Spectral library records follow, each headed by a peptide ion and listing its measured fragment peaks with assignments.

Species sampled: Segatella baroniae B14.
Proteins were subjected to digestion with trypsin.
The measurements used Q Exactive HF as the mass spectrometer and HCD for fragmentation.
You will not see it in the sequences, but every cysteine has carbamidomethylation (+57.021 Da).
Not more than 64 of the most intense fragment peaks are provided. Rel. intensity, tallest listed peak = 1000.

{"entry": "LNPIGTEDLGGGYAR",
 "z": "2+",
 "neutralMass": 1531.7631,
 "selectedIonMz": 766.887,
 "mz": [121.718,121.830,136.076,141.102,175.119,183.113,183.149,186.123,200.139,211.108,211.144,212.103,214.118,228.134,246.156,268.165,296.196,297.192,300.155,308.160,325.186,351.202,369.213,393.249,410.275,421.245,438.271,466.238,478.268,480.249,498.263,523.262,539.250,580.283,595.273,595.794,604.799,609.791,613.283,644.320,653.324,693.368,718.902,726.368,748.396,758.378,808.394,854.959,890.476,903.470,919.422,937.437,1000.508,1007.505,1036.038,1038.484,1043.025,1077.495,1095.504,1190.574,1208.589,1287.639,1305.642,1430.652],
 "i": [41,15,22,18,51,65,490,53,26,57,141,15,20,277,17,67,28,20,17,37,124,27,36,18,37,16,17,28,25,15,22,59,24,247,21,21,27,22,60,136,561,229,23,14,17,17,190,20,33,14,15,161,15,16,17,163,47,80,1000,15,145,21,253,25],
 "ion": ["","","Y immonium","","y1","","PI-CO internal","","a2","b2-NH3","PI internal","NP internal","","b2","y2","PIG internal","","a3","","b3-NH3","b3","","PIGT internal","","a4","b4-NH3","b4","y4","b5-NH3","","","y5","y11-H2O++","y6","","y12-H2O++","y12++","","PIGTED internal","y13-H2O++","y13++","y7","","","","parent-NH3++","y8","","","","y9-H2O","y9","","","","y10","","y11-H2O","y11","y12-H2O","y12","","y13",""]}
Confidence: 99%

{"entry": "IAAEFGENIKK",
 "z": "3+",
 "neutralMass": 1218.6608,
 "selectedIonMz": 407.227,
 "mz": [86.097,102.055,115.087,120.081,129.102,130.086,136.076,143.081,147.113,155.082,157.134,173.092,175.119,185.128,187.071,200.139,201.087,205.098,210.025,228.135,231.113,233.164,242.186,249.123,256.165,257.197,259.108,272.124,275.208,301.114,322.187,334.139,344.703,386.204,388.292,414.198,418.237,435.271,448.181,473.753,482.757,485.312,502.334,505.254,516.248,518.276,533.271,553.797,559.214,561.266,564.313,613.362,631.379,670.391,671.375,672.294,688.399,701.420,708.353,817.458,818.435,835.468,946.501,964.510],
 "i": [1000,144,175,235,170,78,54,209,138,59,243,203,22,162,34,21,171,20,13,16,48,20,20,49,17,23,22,86,100,68,14,17,28,31,29,31,126,14,31,164,30,14,64,14,15,64,31,48,13,33,16,12,33,13,12,15,246,21,24,13,17,258,29,69],
 "ion": ["L/I immonium","E immonium","AA-CO internal","F immonium","y1-H2O","y1-NH3","","AA internal","y1","","a2","AE-CO internal","","b2","GE internal","NI-CO internal","AE internal","FG internal","","NI internal","","","IK internal","","b3","y2-H2O","","AAE internal","y2","GEN internal","","EFG internal","y6++","","y3","GENI internal","y7++","","FGEN internal","y8-H2O++","y8++","y4-NH3","y4","","","y9++","","y10++","","","","y5-H2O","y5","y6-H2O","y6-NH3","","y6","","","y7-H2O","y7-NH3","y7","y8-H2O","y8"]}
Confidence: 99%

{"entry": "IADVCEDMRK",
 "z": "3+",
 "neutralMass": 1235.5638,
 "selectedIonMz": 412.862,
 "mz": [86.097,88.040,102.055,110.072,115.051,120.081,129.102,130.086,131.081,133.043,136.076,141.066,143.118,147.113,157.061,157.134,159.076,175.072,175.119,185.129,187.072,187.108,187.144,203.066,215.102,234.146,246.157,260.107,262.086,273.135,284.102,286.140,301.130,303.215,306.159,307.143,317.193,355.161,398.161,408.192,410.228,411.167,419.681,420.174,420.230,432.220,434.254,469.215,489.265,513.302,526.729,549.282,561.292,562.247,576.314,589.332,660.308,678.325,691.344,710.264,819.440,821.341,838.355,937.421],
 "i": [1000,42,42,85,47,135,320,98,33,118,105,46,26,135,116,136,42,70,73,45,85,272,103,50,31,40,28,38,30,34,39,29,115,27,63,103,64,35,26,57,46,41,246,68,43,77,207,209,24,24,109,120,24,160,37,26,33,219,70,63,69,26,398,55],
 "ion": ["L/I immonium","D immonium","E immonium","","","","y1-H2O","y1-NH3","","C(cam) immonium","","","","y1","","a2","AD-CO internal","","","b2","AD internal","DV-CO internal","","","DV internal","","","VC internal","","","","ADV internal","","y2","","","","","","","","y6-NH3++","y6++","","","","y3","y7++","","","y8++","y4","","y9++","","","y5-H2O","y5","","","","","y6","y7"]}
Confidence: 99%